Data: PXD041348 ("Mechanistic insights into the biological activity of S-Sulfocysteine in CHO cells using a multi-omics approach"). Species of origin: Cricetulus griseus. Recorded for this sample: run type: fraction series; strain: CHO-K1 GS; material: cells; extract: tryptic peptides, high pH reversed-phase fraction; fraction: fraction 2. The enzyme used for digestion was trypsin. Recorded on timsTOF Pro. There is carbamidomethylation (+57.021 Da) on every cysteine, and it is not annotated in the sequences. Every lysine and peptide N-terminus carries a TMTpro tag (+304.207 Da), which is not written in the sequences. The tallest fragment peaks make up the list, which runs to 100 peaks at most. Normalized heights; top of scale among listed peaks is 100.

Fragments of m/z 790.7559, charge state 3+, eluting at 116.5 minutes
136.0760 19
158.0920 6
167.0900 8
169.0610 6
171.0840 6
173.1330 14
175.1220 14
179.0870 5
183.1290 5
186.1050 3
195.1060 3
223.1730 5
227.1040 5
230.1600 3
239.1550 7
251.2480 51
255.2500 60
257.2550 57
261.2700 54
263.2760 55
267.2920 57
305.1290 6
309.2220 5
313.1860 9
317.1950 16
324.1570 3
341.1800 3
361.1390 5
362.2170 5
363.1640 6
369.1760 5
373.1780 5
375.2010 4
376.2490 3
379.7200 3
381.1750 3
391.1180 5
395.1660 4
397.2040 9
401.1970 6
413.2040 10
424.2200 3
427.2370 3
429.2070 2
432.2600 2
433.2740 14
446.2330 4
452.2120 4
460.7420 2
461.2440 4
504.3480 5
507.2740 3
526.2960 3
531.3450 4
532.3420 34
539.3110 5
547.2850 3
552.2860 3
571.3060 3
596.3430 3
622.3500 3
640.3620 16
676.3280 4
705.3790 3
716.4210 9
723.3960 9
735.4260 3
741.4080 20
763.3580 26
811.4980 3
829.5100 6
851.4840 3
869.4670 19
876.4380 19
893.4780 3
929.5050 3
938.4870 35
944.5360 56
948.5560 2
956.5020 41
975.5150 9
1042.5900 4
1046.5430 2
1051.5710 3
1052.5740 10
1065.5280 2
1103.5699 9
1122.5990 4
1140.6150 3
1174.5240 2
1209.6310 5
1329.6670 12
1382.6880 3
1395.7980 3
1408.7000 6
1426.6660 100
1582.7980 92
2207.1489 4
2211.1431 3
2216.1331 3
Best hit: GAVPSLDPPEGAVLSETPSSR (confidence 99%)
PTMs: only the fixed ones
Chemical formula: C96[13C]7H169N25[15N]2O36
Monoisotopic mass: 2369.2399 Da
Backbone bonds with an ion: 15 of 20
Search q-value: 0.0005
Order not shown by the fragments: G1-A2, P4-S5, P9-E10, P18-S20
Peak annotations:
- y1-NH3, 158.0920
- y1, 175.1220
- internal-PPE, 324.1570
- y7-H2O++, 373.1780
- internal-PPEG, 381.1750
- internal-PSLD, 413.2040
- y4-NH3, 429.2070
- b2, 433.2740
- y4, 446.2330
- internal-PPEGA, 452.2120
- a3, 504.3480
- b3, 532.3420
- y5, 547.2850
- y11++, 552.2860
- y6, 676.3280
- b5, 716.4210
- y7, 763.3580
- b6-H2O, 811.4980
- b6, 829.5100
- y8, 876.4380
- b7, 944.5360
- y9, 975.5150
- y10, 1046.5430
- y11, 1103.5699
- y13, 1329.6670
- y14-H2O, 1408.7000